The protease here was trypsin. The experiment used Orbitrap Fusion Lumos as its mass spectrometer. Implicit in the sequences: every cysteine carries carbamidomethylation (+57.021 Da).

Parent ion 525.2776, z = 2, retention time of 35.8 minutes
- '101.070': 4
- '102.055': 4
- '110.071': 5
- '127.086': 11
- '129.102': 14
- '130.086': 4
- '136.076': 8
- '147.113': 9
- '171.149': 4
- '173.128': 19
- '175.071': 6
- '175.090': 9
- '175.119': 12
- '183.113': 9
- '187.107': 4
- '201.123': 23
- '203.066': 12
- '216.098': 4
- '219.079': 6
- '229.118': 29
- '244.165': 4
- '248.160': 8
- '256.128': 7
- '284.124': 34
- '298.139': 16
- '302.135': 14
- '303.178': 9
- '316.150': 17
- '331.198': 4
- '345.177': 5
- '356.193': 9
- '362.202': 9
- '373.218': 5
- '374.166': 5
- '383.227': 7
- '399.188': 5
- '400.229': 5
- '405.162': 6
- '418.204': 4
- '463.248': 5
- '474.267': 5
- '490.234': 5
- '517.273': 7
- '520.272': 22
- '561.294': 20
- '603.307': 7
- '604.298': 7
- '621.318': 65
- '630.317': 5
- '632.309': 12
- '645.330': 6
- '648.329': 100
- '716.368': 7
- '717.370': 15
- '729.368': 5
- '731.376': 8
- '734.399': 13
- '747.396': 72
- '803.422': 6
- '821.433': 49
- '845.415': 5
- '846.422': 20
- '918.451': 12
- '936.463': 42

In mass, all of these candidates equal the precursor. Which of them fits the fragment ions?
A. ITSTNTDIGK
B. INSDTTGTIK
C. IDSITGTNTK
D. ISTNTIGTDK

Choose C, IDSITGTNTK. Ion matches (b and y): 4 for A, 2 for B, 11 for C and 3 for D.

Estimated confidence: very strong
Peak labels:
m/z 129.10: y1-18
m/z 130.09: y1-17
m/z 147.11: y1
m/z 175.07: internal-DS-28
m/z 201.12: a2
m/z 203.07: internal-DS
m/z 216.10: internal-TN
m/z 229.12: b2
m/z 248.16: y2
m/z 298.14: b3-18
m/z 316.15: b3
m/z 345.18: y3-17
m/z 362.20: y3
m/z 374.17: internal-TGTN
m/z 463.25: y4
m/z 520.27: y5
m/z 603.31: y6-18
m/z 604.30: y6-17
m/z 621.32: y6
m/z 717.37: y7-17
m/z 734.40: y7
m/z 803.42: y8-18
m/z 821.43: y8
m/z 918.45: y9-18
m/z 936.46: y9